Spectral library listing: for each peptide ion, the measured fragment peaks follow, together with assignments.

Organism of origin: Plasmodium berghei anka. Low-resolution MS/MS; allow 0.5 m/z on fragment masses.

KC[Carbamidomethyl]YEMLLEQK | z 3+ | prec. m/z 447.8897
mz=110.24 int=27
mz=111.09 int=14
mz=120.07 int=16
mz=129.09 int=67 y1-H2O
mz=130.06 int=44
mz=131.11 int=17
mz=136.06 int=22 immonium Y
mz=147.14 int=56 y1
mz=149.12 int=27
mz=150.11 int=10
mz=156.10 int=11
mz=157.10 int=10
mz=159.03 int=11
mz=167.07 int=16
mz=170.11 int=14
mz=173.13 int=19
mz=175.17 int=12
mz=198.10 int=13
mz=199.13 int=21
mz=213.20 int=12
mz=215.11 int=23
mz=217.19 int=13
mz=224.09 int=12
mz=227.16 int=16
mz=234.18 int=15
mz=239.12 int=27
mz=240.16 int=58
mz=241.10 int=13
mz=243.11 int=17
mz=251.22 int=22
mz=253.33 int=11
mz=257.09 int=31 y2-H2O
mz=258.13 int=100
mz=259.22 int=17
mz=262.10 int=37
mz=267.13 int=14
mz=275.10 int=51 y2
mz=276.10 int=38
mz=277.14 int=12
mz=278.90 int=11
mz=288.16 int=13
mz=289.17 int=11
mz=293.10 int=11
mz=296.15 int=11
mz=302.14 int=13
mz=324.15 int=24
mz=326.23 int=14
mz=331.14 int=32
mz=333.12 int=11
mz=341.11 int=10
mz=342.03 int=21
mz=343.01 int=32
mz=344.00 int=48
mz=345.24 int=14
mz=349.17 int=17
mz=349.99 int=10
mz=356.16 int=14
mz=359.02 int=12
mz=360.07 int=22
mz=361.05 int=29
mz=361.99 int=48
mz=365.26 int=16
mz=369.19 int=21
mz=371.23 int=16
mz=386.20 int=54
mz=387.17 int=22
mz=391.08 int=13
mz=400.18 int=15
mz=404.20 int=31 y3
mz=405.20 int=12 y3 13C
mz=409.15 int=14
mz=420.21 int=15
mz=424.13 int=13 a3
mz=426.29 int=10
mz=430.12 int=28
mz=431.23 int=20
mz=435.12 int=12 b3-NH3
mz=437.11 int=17
mz=438.13 int=11
mz=439.41 int=19
mz=452.19 int=21 b3
mz=453.10 int=37
mz=454.19 int=14
mz=455.23 int=11
mz=500.29 int=11 y4-NH3
mz=514.21 int=11
mz=517.31 int=93 y4
mz=518.24 int=34 y4 13C
mz=563.23 int=13 b4-H2O
mz=581.21 int=43 b4
mz=582.18 int=15 b4 13C
mz=584.24 int=12
mz=630.33 int=33 y5
mz=631.28 int=15 y5 13C
mz=636.25 int=17
mz=694.20 int=12
mz=695.15 int=15
mz=698.44 int=13
mz=712.18 int=48 b5
mz=713.15 int=20 b5 13C
Conf.: 0.99

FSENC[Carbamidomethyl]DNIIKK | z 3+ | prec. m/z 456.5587
mz=120.08 int=100 immonium F
mz=121.07 int=10
mz=129.13 int=39 y1-H2O
mz=130.06 int=19
mz=133.09 int=6
mz=136.07 int=23
mz=147.14 int=22 y1
mz=159.05 int=6
mz=171.09 int=6
mz=173.11 int=6
mz=175.13 int=9
mz=179.13 int=11
mz=185.19 int=6
mz=187.07 int=5
mz=189.11 int=11
mz=197.18 int=7
mz=198.11 int=6
mz=199.11 int=6
mz=200.11 int=6
mz=201.14 int=5
mz=207.06 int=15 a2
mz=209.13 int=5
mz=217.10 int=9 b2-H2O
mz=218.13 int=6
mz=225.19 int=5
mz=228.09 int=6
mz=230.11 int=5
mz=233.10 int=10
mz=234.18 int=16
mz=235.12 int=8
mz=242.14 int=7
mz=244.19 int=5
mz=257.12 int=5
mz=275.15 int=15 y2
mz=276.14 int=6
mz=311.10 int=5
mz=312.04 int=6
mz=313.12 int=6
mz=316.31 int=5
mz=317.13 int=5
mz=326.19 int=5
mz=327.06 int=8
mz=331.10 int=6
mz=341.24 int=5
mz=343.30 int=6
mz=353.16 int=6
mz=354.16 int=6
mz=355.20 int=6
mz=358.22 int=7
mz=359.35 int=7
mz=370.32 int=6
mz=376.36 int=7
mz=382.27 int=5
mz=383.13 int=5
mz=384.18 int=5
mz=386.29 int=6
mz=388.35 int=10 y3
mz=390.13 int=7
mz=392.97 int=5
mz=395.01 int=7
mz=396.27 int=5
mz=397.21 int=5
mz=401.22 int=5
mz=402.27 int=5
mz=403.82 int=17
mz=405.05 int=5
mz=425.21 int=5
mz=428.24 int=6
mz=429.19 int=5
mz=430.27 int=5
mz=435.34 int=6
mz=438.24 int=8
mz=439.25 int=8
mz=440.08 int=5
mz=445.45 int=8
mz=448.26 int=7
mz=450.49 int=5
mz=482.15 int=6
mz=488.14 int=7
mz=488.94 int=12
mz=494.32 int=5
mz=501.37 int=7 y4
mz=502.60 int=9 y8²⁺
mz=503.27 int=5
mz=504.19 int=5
mz=528.25 int=6
mz=529.23 int=9
mz=545.21 int=5
mz=558.50 int=9 y9-H2O²⁺
mz=563.17 int=7
mz=572.34 int=6
mz=573.32 int=9
mz=588.46 int=5
mz=602.21 int=9
mz=610.98 int=9 y10²⁺
mz=615.39 int=8 y5
mz=616.27 int=7
mz=617.22 int=6
mz=684.35 int=5
mz=685.32 int=5
Conf.: 0.99

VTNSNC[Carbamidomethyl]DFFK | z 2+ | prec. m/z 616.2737
mz=115.05 int=13
mz=120.10 int=42 immonium F
mz=128.06 int=60
mz=129.13 int=100 y1-H2O
mz=130.06 int=51
mz=133.05 int=11
mz=136.04 int=21
mz=143.16 int=13
mz=147.03 int=48 y1
mz=155.05 int=25
mz=157.07 int=19
mz=159.03 int=14
mz=167.12 int=15
mz=171.10 int=12
mz=172.12 int=14
mz=173.13 int=97 a2
mz=174.14 int=25
mz=175.11 int=17
mz=181.13 int=14
mz=183.08 int=36 b2-H2O
mz=185.11 int=22
mz=186.06 int=14
mz=187.06 int=15
mz=195.06 int=12
mz=197.13 int=13
mz=198.14 int=13
mz=199.09 int=20
mz=200.11 int=14
mz=201.14 int=46 b2
mz=202.07 int=27
mz=213.09 int=13
mz=216.12 int=29
mz=226.13 int=11
mz=230.11 int=15
mz=258.06 int=12
mz=261.12 int=12
mz=267.11 int=12
mz=275.05 int=13
mz=276.13 int=17 y2-H2O
mz=283.85 int=17
mz=294.18 int=39 y2
mz=295.17 int=18
mz=297.17 int=17 b3-H2O
mz=298.06 int=14
mz=303.06 int=11
mz=367.21 int=12
mz=369.27 int=12
mz=382.06 int=12
mz=390.16 int=18
mz=393.17 int=11
mz=395.12 int=12
mz=423.13 int=15
mz=441.20 int=41 y3
mz=442.14 int=32
mz=443.22 int=11
mz=446.22 int=12
mz=452.09 int=12
mz=462.18 int=14
mz=469.16 int=17
mz=470.30 int=15
mz=474.02 int=13
mz=477.13 int=14
mz=485.08 int=11
mz=507.25 int=14
mz=510.22 int=12
mz=511.12 int=13
mz=513.13 int=13
mz=533.07 int=11
mz=537.23 int=18
mz=540.81 int=27
mz=543.40 int=12
mz=549.25 int=12
mz=556.17 int=30 y4
mz=557.26 int=18
mz=558.33 int=15
mz=574.29 int=15
mz=588.16 int=12
mz=590.86 int=15
mz=597.39 int=18
mz=598.22 int=18
mz=606.86 int=16
mz=662.11 int=26
mz=698.25 int=12 y5-H2O
mz=716.28 int=37 y5
mz=717.20 int=14 y5 13C
mz=721.19 int=11
mz=767.94 int=39
mz=769.15 int=12
mz=803.57 int=27
mz=830.31 int=39 y6
mz=831.29 int=19 y6 13C
mz=885.35 int=11
mz=917.40 int=67 y7
mz=918.27 int=27 y7 13C
mz=1014.38 int=31
mz=1015.44 int=13
mz=1031.37 int=67 y8
mz=1032.32 int=36 y8 13C
mz=1132.44 int=17 y9
mz=1133.30 int=11 y9 13C
Conf.: 0.99

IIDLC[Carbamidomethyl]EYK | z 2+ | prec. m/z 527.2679
mz=120.12 int=29
mz=129.04 int=31 y1-H2O
mz=130.06 int=13
mz=131.07 int=11
mz=133.05 int=9
mz=136.10 int=26 immonium Y
mz=141.01 int=6
mz=143.14 int=8
mz=147.11 int=16 y1
mz=157.06 int=8
mz=159.08 int=10
mz=167.07 int=5
mz=169.09 int=5
mz=171.14 int=6
mz=173.09 int=6
mz=175.04 int=13
mz=183.21 int=8
mz=185.10 int=9
mz=186.04 int=7
mz=187.03 int=9
mz=197.14 int=7
mz=198.17 int=6
mz=199.17 int=96 a2
mz=200.18 int=11
mz=201.10 int=10
mz=204.18 int=5
mz=205.14 int=6
mz=213.15 int=9
mz=215.12 int=8
mz=226.16 int=10
mz=227.17 int=19 b2
mz=228.14 int=9
mz=229.06 int=11
mz=233.13 int=8
mz=240.10 int=5
mz=241.19 int=5
mz=243.11 int=5
mz=244.17 int=15
mz=246.10 int=7
mz=247.10 int=8
mz=249.12 int=6
mz=256.13 int=9
mz=258.16 int=5
mz=261.13 int=7
mz=274.07 int=6
mz=276.19 int=7
mz=280.18 int=5
mz=283.14 int=5
mz=286.19 int=5
mz=290.06 int=12
mz=292.14 int=6 y2-H2O
mz=298.16 int=8
mz=310.18 int=26 y2
mz=311.11 int=5
mz=315.30 int=6
mz=341.13 int=6
mz=342.21 int=12 b3
mz=353.20 int=5
mz=363.13 int=5
mz=369.09 int=5
mz=371.21 int=6
mz=372.20 int=8
mz=375.16 int=5
mz=389.16 int=13
mz=397.18 int=5
mz=399.24 int=7
mz=403.10 int=7
mz=411.21 int=7
mz=414.31 int=5
mz=421.22 int=9 y3-H2O
mz=427.12 int=12
mz=428.17 int=6
mz=439.25 int=12 y3
mz=453.15 int=7
mz=454.14 int=6
mz=455.19 int=6
mz=484.25 int=8
mz=486.71 int=5
mz=487.61 int=5
mz=491.27 int=6
mz=509.29 int=9
mz=510.22 int=9
mz=518.15 int=21 prec-H2O²⁺
mz=519.04 int=11
mz=582.19 int=5 y4-NH3
mz=587.16 int=6
mz=592.37 int=6
mz=599.19 int=19 y4
mz=600.14 int=8 y4 13C
mz=631.26 int=6
mz=653.14 int=5
mz=712.25 int=27 y5
mz=713.27 int=10 y5 13C
mz=742.35 int=9
mz=743.32 int=6
mz=792.35 int=5
mz=827.32 int=100 y6
mz=828.36 int=42 y6 13C
mz=940.38 int=33 y7
mz=941.41 int=14 y7 13C
Conf.: 0.99

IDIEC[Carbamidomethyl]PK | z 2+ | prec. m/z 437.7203
mz=110.25 int=8
mz=120.12 int=6
mz=129.15 int=28 y1-H2O
mz=130.16 int=12
mz=131.11 int=7
mz=133.11 int=11
mz=136.12 int=7
mz=141.10 int=4
mz=143.15 int=7
mz=147.11 int=17 y1
mz=149.13 int=4
mz=156.08 int=4
mz=157.11 int=6
mz=159.14 int=5
mz=167.13 int=8
mz=169.11 int=4
mz=170.12 int=3
mz=171.09 int=4
mz=175.16 int=4
mz=183.12 int=22
mz=184.14 int=4
mz=185.16 int=5
mz=186.11 int=6
mz=187.09 int=6
mz=195.08 int=4
mz=199.19 int=5
mz=201.18 int=44 a2
mz=202.20 int=5
mz=209.13 int=4
mz=215.20 int=4
mz=223.13 int=5
mz=224.15 int=7
mz=226.17 int=17 y2-H2O
mz=227.14 int=4
mz=229.18 int=38 b2
mz=230.19 int=7
mz=235.19 int=6
mz=240.17 int=5
mz=241.15 int=5
mz=243.18 int=7
mz=244.19 int=91 y2
mz=245.20 int=11
mz=249.11 int=3
mz=251.16 int=6
mz=252.11 int=3
mz=256.17 int=4
mz=258.11 int=5
mz=262.18 int=3
mz=264.13 int=4
mz=267.17 int=6
mz=268.16 int=3
mz=279.12 int=3
mz=280.15 int=4
mz=290.13 int=8
mz=291.17 int=4
mz=293.08 int=3
mz=296.22 int=4
mz=297.18 int=3
mz=306.14 int=6
mz=309.19 int=5
mz=315.22 int=3
mz=324.05 int=10 b3-H2O or y5²⁺
mz=337.09 int=4
mz=338.20 int=4
mz=339.18 int=5
mz=341.16 int=4
mz=342.12 int=3
mz=352.08 int=4
mz=358.15 int=16
mz=359.16 int=5
mz=369.19 int=4
mz=375.19 int=9
mz=376.23 int=4
mz=386.13 int=9 y3-H2O
mz=387.16 int=8
mz=391.16 int=5
mz=392.19 int=4
mz=393.08 int=4
mz=394.09 int=4
mz=403.22 int=10
mz=404.21 int=50 y3
mz=405.21 int=14 y3 13C
mz=409.18 int=9
mz=410.20 int=5
mz=419.18 int=4
mz=420.20 int=11
mz=421.23 int=4
mz=431.20 int=4
mz=515.21 int=12 y4-H2O
mz=516.20 int=5
mz=518.20 int=6
mz=533.16 int=38 y4
mz=534.21 int=11 y4 13C
mz=573.25 int=3
mz=646.29 int=57 y5
mz=647.31 int=24 y5 13C
mz=743.32 int=5 y6-H2O
mz=744.28 int=5 y6-NH3
mz=761.33 int=100 y6
mz=762.31 int=50 y6 13C
Conf.: 0.99